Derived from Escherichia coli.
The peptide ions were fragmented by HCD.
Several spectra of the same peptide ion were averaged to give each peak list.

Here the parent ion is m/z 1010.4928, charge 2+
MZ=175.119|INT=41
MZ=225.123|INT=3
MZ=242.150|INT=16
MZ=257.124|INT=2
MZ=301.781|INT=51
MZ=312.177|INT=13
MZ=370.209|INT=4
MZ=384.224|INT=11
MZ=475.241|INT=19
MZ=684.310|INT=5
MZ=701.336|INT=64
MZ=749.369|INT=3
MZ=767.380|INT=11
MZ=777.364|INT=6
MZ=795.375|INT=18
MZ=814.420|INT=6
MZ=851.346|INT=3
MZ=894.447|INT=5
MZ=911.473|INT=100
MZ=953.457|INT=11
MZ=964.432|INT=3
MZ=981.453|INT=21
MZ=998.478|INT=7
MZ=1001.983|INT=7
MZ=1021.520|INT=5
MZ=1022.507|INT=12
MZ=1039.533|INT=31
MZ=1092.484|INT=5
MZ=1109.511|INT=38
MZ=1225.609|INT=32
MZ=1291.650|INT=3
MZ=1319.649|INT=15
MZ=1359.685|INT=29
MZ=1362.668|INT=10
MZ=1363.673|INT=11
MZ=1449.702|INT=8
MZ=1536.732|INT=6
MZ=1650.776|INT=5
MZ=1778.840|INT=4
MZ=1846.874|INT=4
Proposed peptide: IQQNSSHWQPLPEYHR
Confidence in the match: 99%
Chemical formula: C90H130N28O26
Matched intensity: 84%
Fragment assignments:
ion	m/z
y1	175.12
y2	312.18
y3	475.24
y5	701.34
y6	814.42
y7	911.47
y8	1039.53
y9	1225.61
y10	1362.67
y11	1449.70
y12	1536.73
y13	1650.78
y14	1778.84
b2	242.15
b3	370.21
b7	795.38
b8	981.45
b9	1109.51
b11	1319.65
y5-NH3	684.31
y7-NH3	894.45
y8-H2O	1021.52
y8-NH3	1022.51
b2-NH3	225.12
b7-H2O	777.36
b8-NH3	964.43
b9-NH3	1092.48
a7	767.38
a8	953.46
a11	1291.65
parent-NH3^2	1001.98
int QQ	257.12
y10+i	1363.67